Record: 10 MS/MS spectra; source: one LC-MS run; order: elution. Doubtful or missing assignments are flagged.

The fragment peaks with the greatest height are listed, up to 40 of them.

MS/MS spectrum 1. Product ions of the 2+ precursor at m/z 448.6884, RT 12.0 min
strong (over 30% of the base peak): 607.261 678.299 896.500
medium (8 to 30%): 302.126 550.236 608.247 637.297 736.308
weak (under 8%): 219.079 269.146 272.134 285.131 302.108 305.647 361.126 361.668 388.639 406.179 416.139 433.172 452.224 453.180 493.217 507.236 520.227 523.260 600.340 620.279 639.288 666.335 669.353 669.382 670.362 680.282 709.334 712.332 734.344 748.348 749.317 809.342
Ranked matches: {"SMAGGSC[Carbamidomethyl]AR": "99%"}
Bond coverage: 6 of 8
Observed mass: 895.362 Da
Specificity: one end was not made by the enzyme
Assignments: 219.079 [b2], 406.179 [y3], 493.217 [y4], 550.236 [y5], 607.261 [y6], 678.299 [y7], 809.342 [y8]

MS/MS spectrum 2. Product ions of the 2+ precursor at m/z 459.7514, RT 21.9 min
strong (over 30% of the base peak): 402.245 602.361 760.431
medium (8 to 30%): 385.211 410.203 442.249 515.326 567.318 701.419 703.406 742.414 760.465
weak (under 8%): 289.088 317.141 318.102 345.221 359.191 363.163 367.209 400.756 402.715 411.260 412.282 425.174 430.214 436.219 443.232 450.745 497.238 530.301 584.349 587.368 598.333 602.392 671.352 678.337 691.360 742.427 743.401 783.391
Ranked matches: {"GTGTSLGIGR": "99%"}
Bond coverage: 6 of 9
Observed mass: 917.488 Da
Specificity: one end was not made by the enzyme
Assignments: 317.141 [b4], 345.221 [y3], 359.191 [internal-GTSL], 402.245 [y4], 450.745 [p-H2O^2+], 515.326 [y5], 584.349 [y6-H2O], 602.361 [y6], 703.406 [y7], 742.427 [y8-H2O], 743.401 [y8-NH3], 760.431 [y8]

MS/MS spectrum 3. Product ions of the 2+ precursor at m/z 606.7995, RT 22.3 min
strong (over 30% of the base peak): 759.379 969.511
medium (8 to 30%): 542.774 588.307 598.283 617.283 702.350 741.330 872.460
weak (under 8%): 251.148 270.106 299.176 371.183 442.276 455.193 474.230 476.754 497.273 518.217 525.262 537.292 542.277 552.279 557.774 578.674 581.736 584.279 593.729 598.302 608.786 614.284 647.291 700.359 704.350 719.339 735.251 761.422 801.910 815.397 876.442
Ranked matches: {"GADPIGNGQ[Deamidated]LNR": "50%", "GADPIGNGQLN[Deamidated]R": "40%"}
The fragments leave the site open.
Observed mass: 1211.584 Da
Assignments, assuming the first: 476.754 [y9-NH3^2+], 542.774 [y10^2+], 588.307 [y5], 598.283 [p-NH3^2+], 702.350 [y6], 759.379 [y7], 872.460 [y8], 969.511 [y9]

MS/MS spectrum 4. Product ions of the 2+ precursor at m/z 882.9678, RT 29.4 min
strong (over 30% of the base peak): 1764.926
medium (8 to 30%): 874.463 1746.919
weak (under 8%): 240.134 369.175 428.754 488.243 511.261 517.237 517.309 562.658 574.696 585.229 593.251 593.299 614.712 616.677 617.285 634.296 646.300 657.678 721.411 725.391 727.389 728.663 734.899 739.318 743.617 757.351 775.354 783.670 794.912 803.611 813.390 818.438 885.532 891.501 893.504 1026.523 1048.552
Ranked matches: {"Q[Deamidated]PAAFTGTVGIKPTYGR": "90%"}
Bond coverage: 6 of 16
Observed mass: 1763.921 Da
Assignments: 240.134 [internal-PAA], 369.175 [b4], 488.243 [internal-PAAFT], 593.299 [y5], 617.285 [b6], 725.391 [y14-H2O^2+], 757.351 [b8-H2O], 775.354 [b8], 818.438 [y16^2+], 891.501 [y8], 1026.523 [b11-H2O]

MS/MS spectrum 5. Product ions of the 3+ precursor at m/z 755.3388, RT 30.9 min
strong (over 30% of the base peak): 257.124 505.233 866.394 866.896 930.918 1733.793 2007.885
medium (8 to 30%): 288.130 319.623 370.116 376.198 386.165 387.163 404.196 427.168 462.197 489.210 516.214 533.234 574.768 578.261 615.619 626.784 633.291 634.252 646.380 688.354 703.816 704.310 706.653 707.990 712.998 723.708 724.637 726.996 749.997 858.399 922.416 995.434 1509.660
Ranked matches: {"AGQFEPEVEEEEEDFRAPR": "90%"}
Bond coverage: 6 of 18
Observed mass: 2262.995 Da
Specificity: one end was not made by the enzyme
Assignments: 257.124 [b3], 376.198 [a4], 387.163 [b4-NH3], 404.196 [b4], 462.197 [internal-GQFE], 516.214 [b5-NH3], 533.234 [b5], 574.768 [y9^2+], 646.380 [y5], 703.816 [y11^2+], 858.399 [b8], 866.394 [y14^2+], 866.896 [y14^2+ isotope], 922.416 [y15-NH3^2+], 930.918 [y15^2+], 995.434 [y16-H2O^2+], 2007.885 [y16]

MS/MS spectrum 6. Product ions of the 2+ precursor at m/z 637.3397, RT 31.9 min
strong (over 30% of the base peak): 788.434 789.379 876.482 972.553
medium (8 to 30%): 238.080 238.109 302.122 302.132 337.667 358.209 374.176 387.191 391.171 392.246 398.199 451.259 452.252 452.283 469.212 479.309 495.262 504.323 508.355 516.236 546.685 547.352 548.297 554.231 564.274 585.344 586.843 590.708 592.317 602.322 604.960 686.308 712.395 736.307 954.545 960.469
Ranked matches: {"APASAPPPVLAPAD": "70%", "anything else": "30%"}
Observed mass: 1272.665 Da
Assignments: 302.132 [y3], 398.199 [b5], 495.262 [b6], 504.323 [internal-PPPVL], 592.317 [b7], 788.434 [b9], 876.482 [y9], 954.545 [b11-H2O], 972.553 [b11]

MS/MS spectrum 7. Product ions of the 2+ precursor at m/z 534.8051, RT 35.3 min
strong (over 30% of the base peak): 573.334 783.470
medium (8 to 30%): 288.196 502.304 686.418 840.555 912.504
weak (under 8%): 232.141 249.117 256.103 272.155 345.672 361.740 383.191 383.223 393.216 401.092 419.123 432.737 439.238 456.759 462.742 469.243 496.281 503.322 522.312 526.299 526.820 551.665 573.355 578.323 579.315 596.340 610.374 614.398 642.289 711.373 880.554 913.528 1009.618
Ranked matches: {"GVEPLAVDLR": "99%"}
Bond coverage: 5 of 9
Observed mass: 1067.596 Da
Specificity: one end was not made by the enzyme
Assignments: 383.191 [b4], 456.759 [y8^2+], 496.281 [b5], 502.304 [y4], 526.299 [p-NH3^2+], 573.334 [y5], 686.418 [y6], 783.470 [y7], 912.504 [y8]

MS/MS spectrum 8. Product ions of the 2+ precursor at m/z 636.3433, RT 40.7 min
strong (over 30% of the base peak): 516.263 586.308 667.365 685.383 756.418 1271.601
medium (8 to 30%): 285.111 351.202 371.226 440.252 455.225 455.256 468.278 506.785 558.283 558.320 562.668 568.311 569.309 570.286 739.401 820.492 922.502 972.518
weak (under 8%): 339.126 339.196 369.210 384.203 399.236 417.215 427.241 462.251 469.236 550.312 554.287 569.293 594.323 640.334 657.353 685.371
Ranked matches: {"NTSLAVVAPSIAE": "60%", "anything else": "40%"}
Observed mass: 1270.672 Da
Assignments: 371.226 [internal-SLAV], 469.236 [b5-H2O], 516.263 [y5], 568.311 [b6-H2O], 569.293 [b6-NH3], 667.365 [b7-H2O], 685.383 [b7], 739.401 [b8-NH3], 756.418 [b8], 922.502 [b10-H2O]

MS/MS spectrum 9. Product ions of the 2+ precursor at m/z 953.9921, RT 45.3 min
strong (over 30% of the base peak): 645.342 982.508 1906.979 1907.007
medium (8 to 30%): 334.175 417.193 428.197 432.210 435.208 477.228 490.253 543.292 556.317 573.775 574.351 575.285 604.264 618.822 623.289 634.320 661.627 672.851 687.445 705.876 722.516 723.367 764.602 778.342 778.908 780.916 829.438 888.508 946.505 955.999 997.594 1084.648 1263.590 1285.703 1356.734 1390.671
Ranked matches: {"GSASTFASNSPGGVINLISK": "45%", "GSASTFASNSPGGVINLLSK": "45%"}
The I/L forms fit the peaks equally well.
Observed mass: 1905.970 Da
Assignments, assuming the first: 574.351 [y5], 604.264 [b7-H2O], 687.445 [y6], 997.594 [y10], 1285.703 [y13], 1356.734 [y14], 1906.979 [p]

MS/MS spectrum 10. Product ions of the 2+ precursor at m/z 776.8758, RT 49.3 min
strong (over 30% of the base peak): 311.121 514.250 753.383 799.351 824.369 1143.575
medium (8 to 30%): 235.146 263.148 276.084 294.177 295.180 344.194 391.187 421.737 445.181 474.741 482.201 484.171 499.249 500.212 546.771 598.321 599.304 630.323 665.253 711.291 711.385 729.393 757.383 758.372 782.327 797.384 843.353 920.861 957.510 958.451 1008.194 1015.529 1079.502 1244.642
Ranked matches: {"LSGGAPFVLDGEVYE": "90%"}
Bond coverage: 6 of 14
Observed mass: 1551.737 Da
Specificity: one end was not made by the enzyme
Assignments: 311.121 [y2], 630.323 [b7], 711.291 [y6], 711.385 [b8-H2O], 729.393 [b8], 824.369 [y7], 957.510 [b10], 1143.575 [b12]

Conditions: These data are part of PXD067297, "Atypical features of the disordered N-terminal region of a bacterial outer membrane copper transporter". Origin (species): Caulobacter vibrioides NA1000. Peptides were produced with trypsin as the protease. MS used: timsTOF Pro.